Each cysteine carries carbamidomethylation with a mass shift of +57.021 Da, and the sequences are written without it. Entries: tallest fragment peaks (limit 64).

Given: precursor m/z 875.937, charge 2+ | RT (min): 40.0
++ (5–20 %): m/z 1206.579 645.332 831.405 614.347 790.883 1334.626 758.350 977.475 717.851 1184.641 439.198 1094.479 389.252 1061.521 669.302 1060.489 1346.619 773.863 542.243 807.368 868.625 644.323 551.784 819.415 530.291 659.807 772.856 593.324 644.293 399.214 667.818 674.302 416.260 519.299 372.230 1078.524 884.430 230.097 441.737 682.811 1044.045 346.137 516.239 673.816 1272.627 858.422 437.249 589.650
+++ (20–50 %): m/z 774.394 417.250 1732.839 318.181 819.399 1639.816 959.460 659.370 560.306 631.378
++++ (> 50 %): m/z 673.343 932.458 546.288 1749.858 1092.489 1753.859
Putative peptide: VAFVQ(+0.98)LCGTTPCQLR
Chance of being right: 95%
Chemical formula: C75H123N21O23S2
Calculated monoisotopic mass: 1749.8542 Da
Cleavages seen: 9 of 14
Organism: Caulobacter vibrioides
Measured neutral mass: 1749.859 Da
Order not shown by the fragments: V1-A2, G8-T9, P11-C12, Q13-R15
Ion assignments: {"y3": 416.260, "y5": 673.343, "y6": 774.394, "y8": 932.458, "y9": 1092.489, "y11": 1334.626, "y11^2+": 667.818, "y13^2+": 790.883, "b3": 318.181, "b4": 417.250, "b5": 546.288, "b6": 659.370, "b7": 819.415, "b9": 977.475, "b10": 1078.524, "b8-H2O": 858.422, "b9-H2O": 959.460, "a4": 389.252, "a6": 631.378}

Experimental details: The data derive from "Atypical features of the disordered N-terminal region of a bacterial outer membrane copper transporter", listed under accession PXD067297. The biological material was derived from Caulobacter vibrioides NA1000. Sample details: strain: NA1000; medium: PYE. Proteolysis: trypsin. Instrument for these spectra: timsTOF Pro.